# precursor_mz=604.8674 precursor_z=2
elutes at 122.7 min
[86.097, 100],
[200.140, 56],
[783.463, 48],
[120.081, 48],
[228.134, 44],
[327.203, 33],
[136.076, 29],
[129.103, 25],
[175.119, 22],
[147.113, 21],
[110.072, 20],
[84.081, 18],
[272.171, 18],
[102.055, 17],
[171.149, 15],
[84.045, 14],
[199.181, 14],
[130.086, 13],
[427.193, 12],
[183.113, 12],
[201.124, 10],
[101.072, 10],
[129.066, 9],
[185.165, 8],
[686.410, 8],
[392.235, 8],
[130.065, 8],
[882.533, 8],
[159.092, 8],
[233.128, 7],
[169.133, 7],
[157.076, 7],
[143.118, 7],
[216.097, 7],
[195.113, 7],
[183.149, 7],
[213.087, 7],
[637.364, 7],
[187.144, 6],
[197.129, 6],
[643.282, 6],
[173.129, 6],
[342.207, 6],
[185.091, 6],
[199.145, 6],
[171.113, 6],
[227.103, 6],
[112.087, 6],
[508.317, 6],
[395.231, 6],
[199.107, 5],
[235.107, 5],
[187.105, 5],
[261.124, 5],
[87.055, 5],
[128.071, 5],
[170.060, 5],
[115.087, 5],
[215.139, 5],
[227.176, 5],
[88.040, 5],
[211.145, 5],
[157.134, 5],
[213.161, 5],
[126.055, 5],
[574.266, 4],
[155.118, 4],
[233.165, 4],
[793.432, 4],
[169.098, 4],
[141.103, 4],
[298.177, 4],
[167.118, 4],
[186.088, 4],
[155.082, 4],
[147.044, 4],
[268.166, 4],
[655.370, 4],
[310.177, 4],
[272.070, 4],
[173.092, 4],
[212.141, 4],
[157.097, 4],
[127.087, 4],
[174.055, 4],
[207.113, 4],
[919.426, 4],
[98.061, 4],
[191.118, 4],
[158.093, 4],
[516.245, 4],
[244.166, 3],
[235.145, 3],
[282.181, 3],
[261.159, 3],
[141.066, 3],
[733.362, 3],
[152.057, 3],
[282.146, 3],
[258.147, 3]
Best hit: NLVVPPSLLEK
Confidence: very likely
PTMs: none; Chemical formula: C56H97N13O16; Explained intensity: 44%; From protein: TRYpsin-like protease (try-16, O62231); Location: 107-117; Organism: Caenorhabditis elegans; Measured neutral mass: 1207.720 Da; Residues whose order the peaks leave open: N1-L2, P6-E10
Peak annotations: 86.097 imm L/I, 200.140 a2, 783.463 y7, 228.134 b2, 327.203 b3, 129.103 y1-18, 147.113 y1, 84.081 imm K-17, 102.055 imm E, 84.045 imm E-18, 130.086 y1-17, 686.410 y6, 392.235 y7^2, 882.533 y8, 508.317 PPSLL internal, 395.231 PPSL internal, 87.055 a1, 298.177 PSL internal, 310.177 b3-17, 282.146 PPS internal, 258.147 y2-18

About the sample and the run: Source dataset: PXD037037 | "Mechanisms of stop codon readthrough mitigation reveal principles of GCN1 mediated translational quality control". The study's record names Caenorhabditis elegans and Homo sapiens. Proteins were proteolysed with trypsin. Spectra were acquired by HCD fragmentation; the instrument was Q Exactive HF.